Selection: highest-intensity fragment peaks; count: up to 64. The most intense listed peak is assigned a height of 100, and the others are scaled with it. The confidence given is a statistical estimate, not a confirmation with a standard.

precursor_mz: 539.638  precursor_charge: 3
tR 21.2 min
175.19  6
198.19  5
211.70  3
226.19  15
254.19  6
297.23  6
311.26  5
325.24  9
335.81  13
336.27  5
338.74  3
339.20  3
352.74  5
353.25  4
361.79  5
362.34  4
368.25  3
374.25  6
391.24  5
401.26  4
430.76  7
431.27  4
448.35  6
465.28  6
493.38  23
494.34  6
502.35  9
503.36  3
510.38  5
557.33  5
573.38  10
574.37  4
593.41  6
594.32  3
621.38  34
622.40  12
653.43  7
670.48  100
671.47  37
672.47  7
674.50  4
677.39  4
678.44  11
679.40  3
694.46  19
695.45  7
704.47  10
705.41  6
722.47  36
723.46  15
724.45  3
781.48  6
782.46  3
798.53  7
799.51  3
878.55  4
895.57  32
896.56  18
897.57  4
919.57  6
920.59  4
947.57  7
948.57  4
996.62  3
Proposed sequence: RPAPAQTPQPAKAQR
How sure: confident
Monoisotopic mass: 1615.8907 Da
Matched intensity: 74%
Bond coverage: 12 of 14
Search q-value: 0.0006
Protein match: Nucleoplasmin-like domain-containing protein (CHLRE_12g551050v5, A0A2K3D658)
Taxon: Chlamydomonas reinhardtii
Precursor neutral mass: 1615.892 Da
Annotated peaks:
- 175.19: y_1
- 374.25: y_3
- 502.35: y_4
- 573.38: y_5
- 670.48: y_6
- 335.81: y_6(2+)
- 798.53: y_7
- 895.57: y_8
- 448.35: y_8(2+)
- 996.62: y_9
- 254.19: b_2
- 325.24: b_3
- 211.70: b_4(2+)
- 493.38: b_5
- 621.38: b_6
- 311.26: b_6(2+)
- 722.47: b_7
- 361.79: b_7(2+)
- 947.57: b_9
- 653.43: y_6-17
- 704.47: b_7-18
- 226.19: a_2
- 297.23: a_3
- 694.46: a_7
- 494.34: b_5+i
- 503.36: y_4+i
- 574.37: y_5+i
- 671.47: y_6+i
- 723.46: b_7+i
- 799.51: y_7+i
- 896.56: y_8+i
- 948.57: b_9+i

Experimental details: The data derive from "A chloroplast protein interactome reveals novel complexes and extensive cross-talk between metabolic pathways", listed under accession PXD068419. Sample organism: Chlamydomonas reinhardtii. Enzymatic digestion was performed using trypsin. Acquired on Orbitrap Fusion Lumos. The fragment scans are low resolution (about ±0.5 m/z).